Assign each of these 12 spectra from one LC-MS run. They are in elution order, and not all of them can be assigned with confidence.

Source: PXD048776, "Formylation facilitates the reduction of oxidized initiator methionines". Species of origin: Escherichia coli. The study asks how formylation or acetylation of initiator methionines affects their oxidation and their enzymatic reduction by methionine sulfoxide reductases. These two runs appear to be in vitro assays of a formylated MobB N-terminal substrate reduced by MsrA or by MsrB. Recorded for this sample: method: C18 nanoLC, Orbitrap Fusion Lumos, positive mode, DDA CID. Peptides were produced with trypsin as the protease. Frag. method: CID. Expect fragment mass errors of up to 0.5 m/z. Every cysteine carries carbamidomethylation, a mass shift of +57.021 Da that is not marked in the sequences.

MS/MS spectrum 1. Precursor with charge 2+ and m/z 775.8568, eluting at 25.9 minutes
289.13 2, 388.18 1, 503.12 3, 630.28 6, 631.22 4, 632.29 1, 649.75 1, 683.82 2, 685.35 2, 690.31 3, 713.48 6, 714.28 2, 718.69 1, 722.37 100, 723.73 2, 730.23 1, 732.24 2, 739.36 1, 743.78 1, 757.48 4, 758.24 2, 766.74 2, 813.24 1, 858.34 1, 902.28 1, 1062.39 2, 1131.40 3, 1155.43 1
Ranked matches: {"IAAGCGM[+31.9898]QVQDVNR": "very low, 35%", "another sequence or form": "medium, 65%"}
Annotation: [(289.13, "y2"), (388.18, "y3"), (503.12, "y4"), (631.22, "y5"), (632.29, "y5 13C"), (683.82, "y12++"), (766.74, "p-H2O++"), (902.28, "b9-H2O")]

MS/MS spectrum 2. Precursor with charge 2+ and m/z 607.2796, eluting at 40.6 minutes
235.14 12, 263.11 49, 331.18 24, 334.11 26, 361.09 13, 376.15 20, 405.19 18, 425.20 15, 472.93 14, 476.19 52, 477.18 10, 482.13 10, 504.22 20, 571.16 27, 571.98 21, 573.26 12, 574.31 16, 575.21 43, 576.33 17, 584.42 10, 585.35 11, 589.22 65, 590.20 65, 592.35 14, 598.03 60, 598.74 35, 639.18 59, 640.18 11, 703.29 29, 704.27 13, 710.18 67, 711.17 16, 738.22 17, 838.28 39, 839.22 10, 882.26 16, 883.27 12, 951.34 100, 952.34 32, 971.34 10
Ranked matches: {"VM[+31.9898]LQAYDEGR": "fairly high, 90%"}
Chemical formula: C50H80N14O19S
Explained intensity: 57%
Annotation: [(235.14, "a2"), (263.11, "b2"), (361.09, "y3"), (376.15, "b3"), (476.19, "y4 or y8++"), (504.22, "b4"), (575.21, "b5"), (576.33, "b5 13C"), (598.03, "p-H2O++"), (639.18, "y5"), (640.18, "y5 13C"), (710.18, "y6"), (711.17, "y6 13C"), (738.22, "b6"), (838.28, "y7"), (839.22, "y7 13C"), (951.34, "y8"), (952.34, "y8 13C")]

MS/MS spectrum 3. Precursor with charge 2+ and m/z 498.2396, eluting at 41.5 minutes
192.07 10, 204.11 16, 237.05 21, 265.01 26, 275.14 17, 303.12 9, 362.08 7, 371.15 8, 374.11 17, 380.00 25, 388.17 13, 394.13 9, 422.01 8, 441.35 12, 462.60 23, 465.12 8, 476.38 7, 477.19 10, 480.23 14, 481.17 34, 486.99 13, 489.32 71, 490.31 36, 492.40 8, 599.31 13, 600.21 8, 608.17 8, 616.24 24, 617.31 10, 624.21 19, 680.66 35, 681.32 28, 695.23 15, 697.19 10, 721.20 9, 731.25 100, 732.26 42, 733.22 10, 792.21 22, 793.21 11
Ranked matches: {"M[+31.9898]TDLDLAGK": "fairly high, 90%"}
Chemical formula: C40H70N10O17S
Explained intensity: 56%
Annotation: [(204.11, "y2"), (237.05, "a2"), (265.01, "b2"), (275.14, "y3"), (362.08, "b3-H2O"), (371.15, "y4-NH3"), (380.00, "b3"), (388.17, "y4"), (465.12, "a4"), (489.32, "p-H2O++"), (608.17, "b5"), (616.24, "y6"), (617.31, "y6 13C"), (721.20, "b6"), (731.25, "y7"), (732.26, "y7 13C"), (792.21, "b7"), (793.21, "b7 13C")]

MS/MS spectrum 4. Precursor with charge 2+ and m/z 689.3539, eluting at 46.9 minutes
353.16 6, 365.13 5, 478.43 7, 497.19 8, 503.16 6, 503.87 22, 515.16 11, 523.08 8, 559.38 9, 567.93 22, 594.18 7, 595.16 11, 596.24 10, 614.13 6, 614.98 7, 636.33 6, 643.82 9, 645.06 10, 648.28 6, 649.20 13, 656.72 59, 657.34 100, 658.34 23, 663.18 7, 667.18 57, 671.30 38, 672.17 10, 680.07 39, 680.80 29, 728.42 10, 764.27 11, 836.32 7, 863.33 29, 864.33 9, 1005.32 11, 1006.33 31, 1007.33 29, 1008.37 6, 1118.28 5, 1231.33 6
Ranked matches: {"AENTVVTGAGW[+31.9898]LK": "medium, 80%", "another sequence or form": "very low, 20%"}
Annotation: [(497.19, "b5-H2O"), (515.16, "b5"), (614.13, "b6"), (663.18, "y6"), (680.07, "p-H2O++"), (764.27, "y7"), (863.33, "y8"), (864.33, "y8 13C"), (1118.28, "b11"), (1231.33, "b12")]

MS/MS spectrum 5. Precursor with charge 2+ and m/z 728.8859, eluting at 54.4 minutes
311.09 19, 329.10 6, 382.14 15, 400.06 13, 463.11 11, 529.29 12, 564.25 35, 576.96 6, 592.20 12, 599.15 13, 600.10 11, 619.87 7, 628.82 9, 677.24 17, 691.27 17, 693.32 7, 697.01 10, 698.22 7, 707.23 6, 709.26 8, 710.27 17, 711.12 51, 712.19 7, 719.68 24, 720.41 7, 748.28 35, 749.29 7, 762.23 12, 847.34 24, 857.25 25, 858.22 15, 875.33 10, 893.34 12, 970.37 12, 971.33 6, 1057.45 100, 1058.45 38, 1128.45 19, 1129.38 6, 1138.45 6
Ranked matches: {"EAQAPIVAITGSN[+0.9840]GK": "fairly high, 95%"}
Chemical formula: C62H105N17O23
Explained intensity: 70%
Annotation: [(311.09, "b3-H2O"), (329.10, "b3"), (382.14, "b4-H2O"), (400.06, "b4"), (463.11, "y5"), (529.29, "y11++"), (564.25, "y6"), (592.20, "b6-H2O"), (619.87, "y13-H2O++"), (628.82, "y13++"), (677.24, "y7"), (691.27, "b7-H2O"), (709.26, "b7"), (719.68, "p-H2O++"), (748.28, "y8"), (749.29, "y8 13C"), (762.23, "b8-H2O"), (847.34, "y9"), (875.33, "b9-H2O"), (893.34, "b9"), (1057.45, "y11"), (1058.45, "y11 13C"), (1128.45, "y12"), (1129.38, "y12 13C"), (1138.45, "b12")]

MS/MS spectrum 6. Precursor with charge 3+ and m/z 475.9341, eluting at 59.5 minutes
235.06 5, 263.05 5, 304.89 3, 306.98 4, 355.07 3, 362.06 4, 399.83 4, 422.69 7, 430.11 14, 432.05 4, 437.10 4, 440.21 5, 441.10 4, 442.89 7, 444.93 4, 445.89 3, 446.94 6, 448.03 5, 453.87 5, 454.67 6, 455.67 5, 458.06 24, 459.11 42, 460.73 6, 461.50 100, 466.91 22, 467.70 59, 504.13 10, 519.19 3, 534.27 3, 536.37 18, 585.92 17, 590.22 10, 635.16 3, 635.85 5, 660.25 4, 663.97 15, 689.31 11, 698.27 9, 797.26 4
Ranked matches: {"VGVVGIGGLGHM[+31.9898]GIK": "very low, 30%", "another sequence or form": "medium, 70%"}
Annotation: [(422.69, "y8++"), (536.37, "y11++"), (585.92, "y12++"), (663.97, "y14++")]

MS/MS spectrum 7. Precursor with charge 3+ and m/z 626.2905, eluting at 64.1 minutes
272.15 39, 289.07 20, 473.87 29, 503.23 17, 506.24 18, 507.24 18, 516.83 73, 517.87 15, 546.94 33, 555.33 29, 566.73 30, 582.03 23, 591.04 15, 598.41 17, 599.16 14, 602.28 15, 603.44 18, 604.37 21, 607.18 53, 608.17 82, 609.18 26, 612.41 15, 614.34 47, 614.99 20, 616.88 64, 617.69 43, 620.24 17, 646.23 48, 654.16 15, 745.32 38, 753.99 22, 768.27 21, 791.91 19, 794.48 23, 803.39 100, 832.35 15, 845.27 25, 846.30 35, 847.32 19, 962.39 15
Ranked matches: {"LM[+31.9898]TEFNYNSVM[+15.9949]QVPR": "fairly high, 85%", "another sequence or form": "very low, 15%"}
Chemical formula: C80H125N21O27S2
Explained intensity: 42%
Annotation: [(272.15, "y2"), (473.87, "y8++"), (555.33, "y9++"), (566.73, "b9++"), (603.44, "y10-H2O++"), (607.18, "b10-H2O++"), (612.41, "y10++"), (620.24, "p-H2O+++"), (646.23, "y5"), (654.16, "b5"), (745.32, "y6"), (753.99, "b12++"), (768.27, "b6"), (794.48, "b13-H2O++"), (803.39, "b13++"), (832.35, "y7")]

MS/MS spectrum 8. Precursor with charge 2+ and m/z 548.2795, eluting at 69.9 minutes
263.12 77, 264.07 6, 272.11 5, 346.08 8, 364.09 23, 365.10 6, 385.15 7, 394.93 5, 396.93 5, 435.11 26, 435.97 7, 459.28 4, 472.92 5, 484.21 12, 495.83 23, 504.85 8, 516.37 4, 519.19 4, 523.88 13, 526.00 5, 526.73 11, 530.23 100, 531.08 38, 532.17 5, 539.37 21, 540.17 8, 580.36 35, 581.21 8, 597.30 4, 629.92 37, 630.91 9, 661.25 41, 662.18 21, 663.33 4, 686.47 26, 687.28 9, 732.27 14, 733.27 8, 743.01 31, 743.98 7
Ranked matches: {"M[+31.9898]SLAPFIER": "very low, 35%", "another sequence or form": "medium, 65%"}
Annotation: [(346.08, "b3-H2O"), (364.09, "b3"), (365.10, "b3 13C"), (435.11, "b4"), (435.97, "b4 13C"), (539.37, "p-H2O++"), (661.25, "y5"), (662.18, "y5 13C"), (732.27, "y6"), (733.27, "y6 13C")]

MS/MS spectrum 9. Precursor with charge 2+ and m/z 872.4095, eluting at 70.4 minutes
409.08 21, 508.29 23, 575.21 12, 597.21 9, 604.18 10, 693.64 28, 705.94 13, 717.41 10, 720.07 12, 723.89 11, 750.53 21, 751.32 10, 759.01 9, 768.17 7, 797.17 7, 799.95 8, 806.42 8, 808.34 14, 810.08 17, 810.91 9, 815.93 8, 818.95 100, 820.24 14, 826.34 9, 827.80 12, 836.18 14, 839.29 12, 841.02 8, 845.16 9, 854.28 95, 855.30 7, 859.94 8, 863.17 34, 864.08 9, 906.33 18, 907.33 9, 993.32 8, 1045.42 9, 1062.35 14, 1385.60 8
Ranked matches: unassigned

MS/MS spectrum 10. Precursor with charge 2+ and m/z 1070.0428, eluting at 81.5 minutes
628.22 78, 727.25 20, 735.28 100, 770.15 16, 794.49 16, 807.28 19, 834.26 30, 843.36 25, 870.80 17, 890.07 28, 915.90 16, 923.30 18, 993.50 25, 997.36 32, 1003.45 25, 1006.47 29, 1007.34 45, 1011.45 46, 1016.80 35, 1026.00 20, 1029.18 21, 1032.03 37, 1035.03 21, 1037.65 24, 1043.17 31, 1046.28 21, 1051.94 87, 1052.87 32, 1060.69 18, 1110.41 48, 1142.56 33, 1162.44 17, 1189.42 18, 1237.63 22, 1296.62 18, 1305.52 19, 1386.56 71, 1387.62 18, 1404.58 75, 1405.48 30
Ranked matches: {"EAVAATGATASVIYVP[+15.9949]APFCK": "very low, 20%", "EAVAATGATASVIYVPAP[+15.9949]FCK": "very low, 15%", "another sequence or form": "medium, 65%"}
Localization is not certain.
Annotation (first sequence): [(735.28, "y6"), (834.26, "y7"), (843.36, "b10"), (997.36, "y8"), (1110.41, "y9"), (1142.56, "b13"), (1296.62, "y11"), (1305.52, "b14"), (1386.56, "b15-H2O"), (1387.62, "b15-H2O 13C"), (1404.58, "b15"), (1405.48, "b15 13C")]

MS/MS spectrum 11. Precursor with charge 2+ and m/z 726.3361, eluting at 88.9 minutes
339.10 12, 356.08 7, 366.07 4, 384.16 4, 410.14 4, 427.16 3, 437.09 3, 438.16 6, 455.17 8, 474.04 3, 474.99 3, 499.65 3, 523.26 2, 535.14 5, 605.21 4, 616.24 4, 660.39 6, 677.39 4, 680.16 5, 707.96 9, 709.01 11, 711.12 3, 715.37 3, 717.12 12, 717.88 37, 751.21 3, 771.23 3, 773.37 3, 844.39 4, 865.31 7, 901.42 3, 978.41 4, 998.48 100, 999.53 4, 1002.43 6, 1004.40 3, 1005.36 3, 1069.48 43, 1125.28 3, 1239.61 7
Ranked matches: {"M[+31.9898]YFLNDLNFSR": "low, 40%", "another sequence or form": "low, 60%"}
Annotation: [(474.04, "b3"), (523.26, "y4"), (717.12, "p-H2O++"), (865.31, "y7"), (901.42, "a7"), (978.41, "y8")]

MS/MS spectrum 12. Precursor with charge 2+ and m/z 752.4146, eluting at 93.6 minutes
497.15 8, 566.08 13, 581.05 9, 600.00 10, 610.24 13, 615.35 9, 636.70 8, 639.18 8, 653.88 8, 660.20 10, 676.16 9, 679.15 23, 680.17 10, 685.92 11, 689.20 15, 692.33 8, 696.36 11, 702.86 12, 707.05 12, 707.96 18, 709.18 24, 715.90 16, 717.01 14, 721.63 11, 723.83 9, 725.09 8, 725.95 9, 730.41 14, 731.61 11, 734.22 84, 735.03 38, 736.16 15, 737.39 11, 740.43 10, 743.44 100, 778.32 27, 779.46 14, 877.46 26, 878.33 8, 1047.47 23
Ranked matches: {"QSLQGLVVLM[+31.9898]DIR": "low, 40%", "another sequence or form": "low, 60%"}
Annotation: [(497.15, "b5-NH3"), (566.08, "y4"), (610.24, "b6-NH3"), (679.15, "y5"), (680.17, "y5 13C"), (743.44, "p-H2O++"), (778.32, "y6"), (779.46, "y6 13C"), (877.46, "y7"), (878.33, "y7 13C"), (1047.47, "y9")]